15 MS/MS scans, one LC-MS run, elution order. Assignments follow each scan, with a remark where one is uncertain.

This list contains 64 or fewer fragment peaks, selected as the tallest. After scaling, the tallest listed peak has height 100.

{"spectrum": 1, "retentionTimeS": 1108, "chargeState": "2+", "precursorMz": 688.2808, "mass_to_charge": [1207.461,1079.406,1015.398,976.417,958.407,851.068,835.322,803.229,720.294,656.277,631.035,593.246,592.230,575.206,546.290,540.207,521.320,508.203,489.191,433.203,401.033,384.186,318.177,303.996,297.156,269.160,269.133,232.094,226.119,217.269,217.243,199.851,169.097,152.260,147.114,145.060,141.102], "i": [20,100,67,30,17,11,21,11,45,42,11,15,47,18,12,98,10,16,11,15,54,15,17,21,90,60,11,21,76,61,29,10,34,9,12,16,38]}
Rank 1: PAGAPM[+15.9949]DQPC[+57.0215]C[+57.0215]R
Conf.: favoured, 70%
Alternative assignments: PAGAP[+15.9949]MDQPC[+57.0215]C[+57.0215]R [outside chance, 30%]
The peaks do not settle the modification site.
Source protein: SH3 domain containing GRB2 like 2, endophilin A1 (SH3GL2, Q08DX1)
Protein positions: 285-296
Peak labels, assuming the first: 141.102: a2 | 169.097: b2 | 226.119: b3 | 269.160: a4 | 297.156: b4 | 540.207: y8++ | 575.206: y4-NH3 | 592.230: y4 | 656.277: b7 | 720.294: y5 | 835.322: y6 | 1079.406: y8 | 1207.461: y10

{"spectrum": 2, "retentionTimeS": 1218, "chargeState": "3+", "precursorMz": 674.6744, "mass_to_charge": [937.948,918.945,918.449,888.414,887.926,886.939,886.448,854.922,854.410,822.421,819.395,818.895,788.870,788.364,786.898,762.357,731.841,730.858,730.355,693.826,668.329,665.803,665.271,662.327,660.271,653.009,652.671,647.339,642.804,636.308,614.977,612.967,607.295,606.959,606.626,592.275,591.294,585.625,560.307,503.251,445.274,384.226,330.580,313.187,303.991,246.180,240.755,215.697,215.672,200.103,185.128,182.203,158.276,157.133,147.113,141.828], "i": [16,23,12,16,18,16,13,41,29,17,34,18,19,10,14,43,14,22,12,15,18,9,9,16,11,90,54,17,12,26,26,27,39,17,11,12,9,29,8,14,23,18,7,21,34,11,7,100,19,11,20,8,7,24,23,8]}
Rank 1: LAQALHEM[+15.9949]REQHDAQVK selected as M+2
Conf.: secure, 99%
Alternative assignments: none
Modifications: oxidation on M8
Theoretical neutral mass: 2018.9956 Da
Share of listed intensity explained: 54%
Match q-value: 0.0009
Source protein: Lamin-B1 (LMNB1, A0AAA9TNY2)
Protein positions: 242-258
Peak labels: 147.113: y1 | 157.133: a2 | 185.128: b2 | 246.180: y2 | 313.187: b3 | 384.226: b4 | 445.274: y4 | 560.307: y5 | 636.308: y16+++ | 652.671: parent-CH4SO+++ | 653.009: parent-CH4SO+++ iso1 | 662.327: b11++ | 668.329: parent-NH3+++ | 693.826: y11++ | 730.355: y12-CH4SO++ | 730.858: b12++ | 762.357: y12++ | 786.898: y13-CH4SO++ | 788.364: b13++ | 788.870: b13++ iso1 | 818.895: y13++ | 819.395: y13++ iso1 | 822.421: y14-CH4SO++ | 854.410: y14++ | 886.448: y15-CH4SO++ | 887.926: b15++ | 918.449: y15++ | 918.945: y15++ iso1

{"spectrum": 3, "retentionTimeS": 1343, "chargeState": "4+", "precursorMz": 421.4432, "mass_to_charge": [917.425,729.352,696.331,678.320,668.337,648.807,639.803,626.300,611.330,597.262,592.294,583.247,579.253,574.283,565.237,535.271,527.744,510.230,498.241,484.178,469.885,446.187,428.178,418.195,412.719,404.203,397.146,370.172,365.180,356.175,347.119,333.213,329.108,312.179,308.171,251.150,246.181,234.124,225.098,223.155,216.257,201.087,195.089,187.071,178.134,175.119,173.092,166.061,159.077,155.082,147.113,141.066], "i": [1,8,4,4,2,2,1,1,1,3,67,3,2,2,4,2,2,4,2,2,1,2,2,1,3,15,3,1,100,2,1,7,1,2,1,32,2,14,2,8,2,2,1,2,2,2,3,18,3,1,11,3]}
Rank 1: GEAEELHYQQGEHR
Conf.: probable, 90%
Alternative assignments: none
Modifications: none
Theoretical neutral mass: 1681.7445 Da
Share of listed intensity explained: 5%
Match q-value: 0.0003
Source protein: Reticulocalbin-2 (RCN2, Q0VCQ9)
Protein positions: 23-36
Termini: one end was not made by the enzyme
Peak labels: 159.077: a2 | 175.119: y1 | 187.071: b2 | 312.179: y2 | 498.241: y4 | 527.744: y8++ | 626.300: y5 | 639.803: y10-H2O++ | 648.807: y10++ | 917.425: y7

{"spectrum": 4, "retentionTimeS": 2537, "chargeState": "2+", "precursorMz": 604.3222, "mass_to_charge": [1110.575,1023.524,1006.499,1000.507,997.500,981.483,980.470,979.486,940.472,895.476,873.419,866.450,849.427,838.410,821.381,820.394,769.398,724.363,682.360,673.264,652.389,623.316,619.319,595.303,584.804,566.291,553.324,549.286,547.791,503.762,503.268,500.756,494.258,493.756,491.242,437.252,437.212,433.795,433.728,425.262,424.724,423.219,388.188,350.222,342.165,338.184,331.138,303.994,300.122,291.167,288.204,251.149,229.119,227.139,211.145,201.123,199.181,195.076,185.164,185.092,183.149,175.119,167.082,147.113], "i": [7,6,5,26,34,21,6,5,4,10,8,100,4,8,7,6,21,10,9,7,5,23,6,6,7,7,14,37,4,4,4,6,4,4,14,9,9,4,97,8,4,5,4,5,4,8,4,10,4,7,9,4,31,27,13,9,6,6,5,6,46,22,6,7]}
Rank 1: PIGNTFSTVSGK
Conf.: favoured, 70%
Alternative assignments: none
Peak labels: 147.113: y1 | 183.149: a2 | 211.145: b2 | 291.167: y3 | 940.472: y9 | 979.486: y10-H2O | 980.470: y10-NH3 | 997.500: y10 | 1110.575: y11

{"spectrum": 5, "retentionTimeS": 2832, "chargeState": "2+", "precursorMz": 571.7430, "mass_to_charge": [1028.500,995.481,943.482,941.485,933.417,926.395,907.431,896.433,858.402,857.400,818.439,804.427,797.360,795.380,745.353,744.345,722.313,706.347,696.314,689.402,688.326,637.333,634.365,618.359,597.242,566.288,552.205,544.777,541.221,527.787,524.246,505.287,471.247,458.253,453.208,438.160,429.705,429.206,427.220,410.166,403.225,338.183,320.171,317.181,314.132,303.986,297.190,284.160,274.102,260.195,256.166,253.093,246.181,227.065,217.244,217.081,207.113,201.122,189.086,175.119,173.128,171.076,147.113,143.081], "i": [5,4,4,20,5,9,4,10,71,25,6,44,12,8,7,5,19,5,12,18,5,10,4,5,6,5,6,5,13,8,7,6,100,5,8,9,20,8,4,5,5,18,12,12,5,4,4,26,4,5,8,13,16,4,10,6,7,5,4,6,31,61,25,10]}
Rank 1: not identified

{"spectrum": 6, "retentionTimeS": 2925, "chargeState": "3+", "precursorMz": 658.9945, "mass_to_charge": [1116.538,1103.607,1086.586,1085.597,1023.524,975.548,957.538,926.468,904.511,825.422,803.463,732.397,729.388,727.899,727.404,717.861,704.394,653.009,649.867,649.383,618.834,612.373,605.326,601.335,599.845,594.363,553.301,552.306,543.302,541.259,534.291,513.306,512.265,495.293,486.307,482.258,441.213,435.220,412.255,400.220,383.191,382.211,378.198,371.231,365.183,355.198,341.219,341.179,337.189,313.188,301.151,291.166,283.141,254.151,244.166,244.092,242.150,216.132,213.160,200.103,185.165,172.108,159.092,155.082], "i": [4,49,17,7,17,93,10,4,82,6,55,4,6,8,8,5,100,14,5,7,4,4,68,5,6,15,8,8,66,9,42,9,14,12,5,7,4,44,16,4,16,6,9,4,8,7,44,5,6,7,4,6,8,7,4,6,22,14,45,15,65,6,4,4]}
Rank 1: PAASVDPWGAPTGAGTHSAPK
Conf.: uncertain, 55%
Alternative assignments: none
Peak labels: 159.092: W immonium | 244.166: y2 | 512.265: y11++ | 541.259: b6 | 717.861: y15++ | 825.422: y9 | 926.468: y10 | 1023.524: y11

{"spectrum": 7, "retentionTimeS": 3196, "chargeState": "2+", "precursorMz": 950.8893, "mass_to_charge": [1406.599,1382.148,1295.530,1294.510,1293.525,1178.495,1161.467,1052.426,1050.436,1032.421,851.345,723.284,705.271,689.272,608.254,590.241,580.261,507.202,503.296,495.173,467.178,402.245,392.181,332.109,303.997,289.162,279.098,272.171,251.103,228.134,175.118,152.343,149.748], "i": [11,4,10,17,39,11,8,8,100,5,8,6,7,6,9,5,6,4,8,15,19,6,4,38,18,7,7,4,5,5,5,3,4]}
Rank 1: no confident match

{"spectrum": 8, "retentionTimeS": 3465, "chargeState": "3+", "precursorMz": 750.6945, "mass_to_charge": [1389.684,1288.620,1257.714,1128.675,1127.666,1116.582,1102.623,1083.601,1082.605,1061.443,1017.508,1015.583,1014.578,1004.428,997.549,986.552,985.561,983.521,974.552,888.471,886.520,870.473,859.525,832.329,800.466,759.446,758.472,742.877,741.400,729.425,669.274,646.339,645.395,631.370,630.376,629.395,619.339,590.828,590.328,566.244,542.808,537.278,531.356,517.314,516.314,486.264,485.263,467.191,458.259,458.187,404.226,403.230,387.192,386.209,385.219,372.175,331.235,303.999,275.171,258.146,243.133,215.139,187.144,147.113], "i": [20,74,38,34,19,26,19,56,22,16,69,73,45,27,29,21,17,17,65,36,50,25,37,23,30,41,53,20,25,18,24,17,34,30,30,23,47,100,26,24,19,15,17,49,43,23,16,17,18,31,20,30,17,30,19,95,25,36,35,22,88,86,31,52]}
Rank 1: PHGTM[+15.9949]EYTAGSQDTLNSIALK
Conf.: favoured, 80%
Alternative assignments: P[+15.9949]HGTMEYTAGSQDTLNSIALK [outside chance, 20%]
The peaks do not settle the modification site.
Source protein: Oxidation resistance protein 1 (NCOA7, F1MP72)
Protein positions: 110-130
Peak labels, assuming the first: 147.113: y1 | 331.235: y3 | 458.187: b8-H2O++ | 467.191: b8++ | 531.356: y5 | 542.808: y10-H2O++ | 645.395: y6 | 669.274: b6 | 758.472: y7 | 832.329: b7 | 859.525: y8 | 974.552: y9 | 1004.428: b9 | 1061.443: b10 | 1102.623: y10

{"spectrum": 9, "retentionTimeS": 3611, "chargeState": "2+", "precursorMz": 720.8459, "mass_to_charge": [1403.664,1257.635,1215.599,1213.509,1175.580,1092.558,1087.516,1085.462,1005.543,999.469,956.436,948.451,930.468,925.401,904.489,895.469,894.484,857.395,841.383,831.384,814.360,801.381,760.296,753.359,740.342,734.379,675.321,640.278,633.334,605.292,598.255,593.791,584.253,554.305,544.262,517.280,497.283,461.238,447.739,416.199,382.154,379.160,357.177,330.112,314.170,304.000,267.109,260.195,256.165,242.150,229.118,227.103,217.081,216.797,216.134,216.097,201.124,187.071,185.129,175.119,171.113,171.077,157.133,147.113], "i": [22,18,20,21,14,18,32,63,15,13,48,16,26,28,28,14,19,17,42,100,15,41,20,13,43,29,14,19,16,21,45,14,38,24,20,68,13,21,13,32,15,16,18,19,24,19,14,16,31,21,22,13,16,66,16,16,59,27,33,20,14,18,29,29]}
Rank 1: DTMSTGLTGAMGVAK selected as M+1
Conf.: favoured, 80%
Alternative assignments: none
Peak labels: 147.113: y1 | 201.124: y2-NH3 | 217.081: b2 | 330.112: b3-H2O | 633.334: y7 | 734.379: y8 | 904.489: y10 | 1005.543: y11 | 1092.558: y12

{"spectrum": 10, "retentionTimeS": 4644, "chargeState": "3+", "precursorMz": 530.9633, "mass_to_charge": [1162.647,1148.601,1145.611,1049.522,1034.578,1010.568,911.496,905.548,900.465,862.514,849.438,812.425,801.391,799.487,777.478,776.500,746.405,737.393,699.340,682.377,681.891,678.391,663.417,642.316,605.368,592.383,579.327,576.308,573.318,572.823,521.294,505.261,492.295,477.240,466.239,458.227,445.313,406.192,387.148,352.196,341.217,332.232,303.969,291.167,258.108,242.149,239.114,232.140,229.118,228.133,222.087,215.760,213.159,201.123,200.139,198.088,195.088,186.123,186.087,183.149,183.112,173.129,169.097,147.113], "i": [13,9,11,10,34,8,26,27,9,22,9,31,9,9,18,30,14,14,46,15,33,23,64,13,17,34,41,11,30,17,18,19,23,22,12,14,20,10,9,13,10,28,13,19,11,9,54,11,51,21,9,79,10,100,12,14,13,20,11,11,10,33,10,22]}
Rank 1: VESLQEEIAFLK[+57.0215]K
Conf.: probable, 85%
Alternative assignments: none
Modifications: carbamidomethylation on K12
Theoretical neutral mass: 1589.8665 Da
Share of listed intensity explained: 41%
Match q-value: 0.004
Source protein: Vimentin (VIM, P48616)
Protein positions: 224-236
Peak labels: 147.113: y1 | 201.123: a2 | 229.118: b2 | 332.232: y2 | 387.148: int(QEE) | 445.313: y3 | 458.227: int(ESLQ) | 572.823: y9-H2O++ | 573.318: y9-NH3++ | 592.383: y4 | 663.417: y5 | 681.891: y11++ | 737.393: y12-H2O++ | 746.405: y12++ | 776.500: y6 | 905.548: y7 | 1034.578: y8 | 1145.611: y9-NH3 | 1162.647: y9

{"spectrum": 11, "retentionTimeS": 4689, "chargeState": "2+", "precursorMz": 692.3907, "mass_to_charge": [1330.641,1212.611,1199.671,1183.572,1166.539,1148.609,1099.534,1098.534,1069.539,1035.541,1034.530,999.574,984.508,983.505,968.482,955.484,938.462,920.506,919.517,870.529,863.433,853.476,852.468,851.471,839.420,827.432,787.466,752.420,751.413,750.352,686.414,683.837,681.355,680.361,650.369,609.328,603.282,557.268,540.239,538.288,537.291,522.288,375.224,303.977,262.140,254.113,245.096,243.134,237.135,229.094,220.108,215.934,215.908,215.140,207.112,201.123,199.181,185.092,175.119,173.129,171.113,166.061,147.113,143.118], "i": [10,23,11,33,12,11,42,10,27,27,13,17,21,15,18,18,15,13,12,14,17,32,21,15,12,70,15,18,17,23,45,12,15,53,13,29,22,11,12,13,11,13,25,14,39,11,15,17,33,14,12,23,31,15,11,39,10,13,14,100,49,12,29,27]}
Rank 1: PSSIEAIPSIIEK
Conf.: favoured, 70%
Alternative assignments: none
Peak labels: 147.113: y1 | 185.092: b2 | 254.113: b3-H2O | 680.361: b7-H2O | 686.414: y6 | 870.529: y8 | 999.574: y9

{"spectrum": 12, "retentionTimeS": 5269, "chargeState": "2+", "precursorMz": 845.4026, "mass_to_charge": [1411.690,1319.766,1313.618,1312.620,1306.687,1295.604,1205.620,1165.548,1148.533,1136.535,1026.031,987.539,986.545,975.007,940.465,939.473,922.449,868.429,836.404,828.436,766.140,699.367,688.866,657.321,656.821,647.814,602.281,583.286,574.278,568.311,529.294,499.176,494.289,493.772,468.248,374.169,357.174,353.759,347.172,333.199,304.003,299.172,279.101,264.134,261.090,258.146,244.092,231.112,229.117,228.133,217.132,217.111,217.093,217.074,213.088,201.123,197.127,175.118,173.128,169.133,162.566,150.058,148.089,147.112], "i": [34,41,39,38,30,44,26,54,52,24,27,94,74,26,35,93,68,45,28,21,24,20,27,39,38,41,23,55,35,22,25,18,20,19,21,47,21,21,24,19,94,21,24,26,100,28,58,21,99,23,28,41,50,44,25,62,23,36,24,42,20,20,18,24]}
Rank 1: QFAAIHAEAPEFVEM
Conf.: secure, 99%
Alternative assignments: none
Modifications: none
Theoretical neutral mass: 1688.7868 Da
Share of listed intensity explained: 39%
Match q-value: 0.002
Source protein: ATP synthase F(1) complex catalytic subunit beta, mitochondrial (ATP5F1B, P00829)
Protein positions: 162-176
Termini: one end was not made by the enzyme
Peak labels: 150.058: y1 | 261.090: y2-H2O | 279.101: y2 | 347.172: b3 | 374.169: int(PEF) | 574.278: b11-H2O++ | 583.286: b11++ | 602.281: int(PEFVE) | 647.814: b12-H2O++ | 656.821: b12++ | 657.321: b12++ iso1 | 836.404: parent-H2O++ | 868.429: b8 | 922.449: b9-NH3 | 939.473: b9 | 1148.533: b11-NH3 | 1165.548: b11 | 1295.604: b12-NH3 | 1312.620: b12 | 1313.618: b12 iso1 | 1411.690: b13

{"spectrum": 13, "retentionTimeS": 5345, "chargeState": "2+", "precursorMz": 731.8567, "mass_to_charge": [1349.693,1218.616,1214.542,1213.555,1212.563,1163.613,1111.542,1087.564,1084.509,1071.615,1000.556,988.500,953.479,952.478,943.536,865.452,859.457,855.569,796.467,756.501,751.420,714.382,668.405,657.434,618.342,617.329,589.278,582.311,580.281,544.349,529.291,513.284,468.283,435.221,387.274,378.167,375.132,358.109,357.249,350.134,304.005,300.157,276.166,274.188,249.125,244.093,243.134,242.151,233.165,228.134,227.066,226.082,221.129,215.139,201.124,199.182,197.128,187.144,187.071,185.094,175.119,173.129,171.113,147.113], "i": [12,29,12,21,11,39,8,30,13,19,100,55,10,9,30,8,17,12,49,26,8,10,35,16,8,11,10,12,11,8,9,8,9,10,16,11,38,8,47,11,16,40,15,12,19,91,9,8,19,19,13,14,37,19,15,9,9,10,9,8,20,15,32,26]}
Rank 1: DQMVEELMEPLK selected as M+1
Conf.: secure, 99%
Alternative assignments: none
Modifications: none
Theoretical neutral mass: 1460.6891 Da
Share of listed intensity explained: 30%
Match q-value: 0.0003
Source protein: GPI-anchor transamidase (PIGK, Q3MHZ7)
Protein positions: 333-344
Peak labels: 147.113: y1 | 226.082: b2-H2O | 227.066: b2-NH3 | 244.093: b2 | 357.249: y3 | 358.109: b3-NH3 | 375.132: b3 | 468.283: y4-H2O | 617.329: y5 | 859.457: y7 | 988.500: y8 | 1087.564: y9 | 1218.616: y10

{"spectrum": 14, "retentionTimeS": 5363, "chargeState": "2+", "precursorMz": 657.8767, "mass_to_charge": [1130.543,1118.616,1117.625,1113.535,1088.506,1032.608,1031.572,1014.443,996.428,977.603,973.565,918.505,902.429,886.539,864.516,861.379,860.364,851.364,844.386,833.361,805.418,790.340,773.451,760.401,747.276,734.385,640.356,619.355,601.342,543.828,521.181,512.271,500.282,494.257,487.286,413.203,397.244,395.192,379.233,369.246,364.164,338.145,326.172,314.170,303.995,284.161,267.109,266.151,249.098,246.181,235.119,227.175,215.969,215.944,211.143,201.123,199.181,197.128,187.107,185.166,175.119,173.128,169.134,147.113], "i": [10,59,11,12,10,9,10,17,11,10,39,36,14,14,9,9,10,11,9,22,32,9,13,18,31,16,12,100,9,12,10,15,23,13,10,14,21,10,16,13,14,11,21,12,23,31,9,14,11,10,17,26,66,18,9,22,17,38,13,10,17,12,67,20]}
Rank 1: PVSLLADPSFIR
Conf.: secure, 99%
Alternative assignments: none
Modifications: none
Theoretical neutral mass: 1313.7343 Da
Share of listed intensity explained: 38%
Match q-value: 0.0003
Source protein: Branched-chain-amino-acid aminotransferase, mitochondrial (BCAT2, Q5EA40)
Protein positions: 209-220
Peak labels: 169.134: a2 | 175.119: y1 | 197.128: b2 | 266.151: b3-H2O | 284.161: b3 | 369.246: a4 | 379.233: b4-H2O | 397.244: b4 | 601.342: y5-H2O | 619.355: y5 | 734.385: y6 | 805.418: y7 | 918.505: y8 | 1118.616: y10

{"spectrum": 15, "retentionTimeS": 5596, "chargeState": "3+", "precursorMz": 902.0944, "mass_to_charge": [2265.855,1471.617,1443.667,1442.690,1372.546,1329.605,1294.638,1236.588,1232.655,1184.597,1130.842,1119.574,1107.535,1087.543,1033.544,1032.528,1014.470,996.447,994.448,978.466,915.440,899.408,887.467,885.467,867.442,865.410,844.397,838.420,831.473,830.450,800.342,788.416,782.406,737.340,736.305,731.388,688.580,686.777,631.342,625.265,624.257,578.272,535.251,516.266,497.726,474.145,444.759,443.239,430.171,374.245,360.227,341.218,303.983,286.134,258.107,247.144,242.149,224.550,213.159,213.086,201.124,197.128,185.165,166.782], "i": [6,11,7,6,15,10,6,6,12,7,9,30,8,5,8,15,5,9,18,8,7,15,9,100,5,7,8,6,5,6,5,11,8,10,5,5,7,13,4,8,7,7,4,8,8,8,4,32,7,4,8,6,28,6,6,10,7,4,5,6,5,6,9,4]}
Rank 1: EHYPC[+57.0215]LVDADGDVISFPPITNSEK selected as M+1
Conf.: probable, 90%
Alternative assignments: none
Modifications: carbamidomethylation on C5
Theoretical neutral mass: 2702.2534 Da
Share of listed intensity explained: 46%
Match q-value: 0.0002
Source protein: Leucine rich repeat containing 47 (LRRC47, A0AAA9TA93)
Protein positions: 516-539
Peak labels: 185.165: int(LV-CO) | 201.124: int(IS) | 213.159: int(LV) | 430.171: b3 | 443.239: y8++ | 578.272: y5 | 686.777: b12++ | 736.305: b13++ | 788.416: y7 | 800.342: b6 | 885.467: y8 | 899.408: b7 | 1032.528: y9 | 1119.574: y10 | 1232.655: y11 | 1372.546: b12 | 1471.617: b13

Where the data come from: Sample species: Bos taurus. The sample: material: testes parenchyma. Enzyme used for proteolysis: trypsin. The instrument in this experiment was Q Exactive; ions were fragmented by HCD.